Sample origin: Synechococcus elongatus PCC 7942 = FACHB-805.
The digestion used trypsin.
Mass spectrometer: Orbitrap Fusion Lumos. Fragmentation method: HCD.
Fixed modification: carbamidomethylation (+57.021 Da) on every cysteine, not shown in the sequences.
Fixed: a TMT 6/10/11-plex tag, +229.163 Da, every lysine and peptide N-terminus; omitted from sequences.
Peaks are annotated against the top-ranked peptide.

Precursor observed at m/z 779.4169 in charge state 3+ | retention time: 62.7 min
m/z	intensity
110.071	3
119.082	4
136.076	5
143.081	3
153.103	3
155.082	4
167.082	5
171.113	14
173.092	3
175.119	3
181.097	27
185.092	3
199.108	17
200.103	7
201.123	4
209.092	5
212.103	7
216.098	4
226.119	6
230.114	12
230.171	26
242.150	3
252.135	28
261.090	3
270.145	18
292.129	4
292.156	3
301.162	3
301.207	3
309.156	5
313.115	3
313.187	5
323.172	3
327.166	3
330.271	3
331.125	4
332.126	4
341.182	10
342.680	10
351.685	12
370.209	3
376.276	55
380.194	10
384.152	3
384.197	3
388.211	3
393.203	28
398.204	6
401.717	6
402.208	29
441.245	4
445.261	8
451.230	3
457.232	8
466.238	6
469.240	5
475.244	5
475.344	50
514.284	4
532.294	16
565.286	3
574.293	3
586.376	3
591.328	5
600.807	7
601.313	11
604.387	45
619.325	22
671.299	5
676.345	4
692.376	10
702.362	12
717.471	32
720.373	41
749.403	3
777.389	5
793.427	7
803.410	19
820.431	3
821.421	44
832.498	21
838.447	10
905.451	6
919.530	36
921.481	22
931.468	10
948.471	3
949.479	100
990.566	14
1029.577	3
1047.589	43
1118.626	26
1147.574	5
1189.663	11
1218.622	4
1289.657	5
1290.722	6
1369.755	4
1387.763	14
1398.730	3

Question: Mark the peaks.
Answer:
y1+ +K: 376.276
y2+ +V: 475.344
y3+ +E: 604.387
y4+ +L: 717.471
y5+ +D: 832.498
y6+ +S: 919.530
y7+ +A: 990.566
y8+ +G: 1047.589
y9+ +A: 1118.626
y10+ +A: 1189.663
y11+ +T: 1290.722
y12+ +P: 1387.763
b3+ +GGT: 445.261
b4+ +S: 532.294
b5+ +S: 619.325
b6+ +T: 720.373
b7+ +T: 821.421
b8+ +Q: 949.479
b10+ +PT: 1147.574
b11+ +A: 1218.622
b12+ +A: 1289.657
y3-H2O+: 586.376
y8-H2O+: 1029.577
y12-H2O+: 1369.755
y13-H2O++: 749.403
b4-H2O+: 514.284
b5-H2O+: 601.313
b6-H2O+: 702.362
b7-H2O+: 803.410
b8-H2O+: 931.468
a5+: 591.328
a6+: 692.376
a7+: 793.427
a8+: 921.481
internal-AA: 143.081
internal-TA-H2O: 155.082
internal-PT-CO: 171.113
internal-TA: 173.092
internal-PT-H2O: 181.097
internal-PT: 199.108
internal-AAG: 200.103
internal-TQ-H2O: 212.103
internal-GAS: 216.098
internal-QP: 226.119
internal-TQ: 230.114
internal-PTA-H2O: 252.135
internal-PTA: 270.145
internal-TQP-H2O: 309.156
internal-TQP: 327.166
internal-GASD: 331.125
internal-PTAA: 341.182
internal-QPTA: 398.204
internal-DLEV: 457.232
internal-PTAAGA: 469.240
cleaved tag: 230.171

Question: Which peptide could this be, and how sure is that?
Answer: GGTSSTTQPTAAGASDLEVK [almost certain]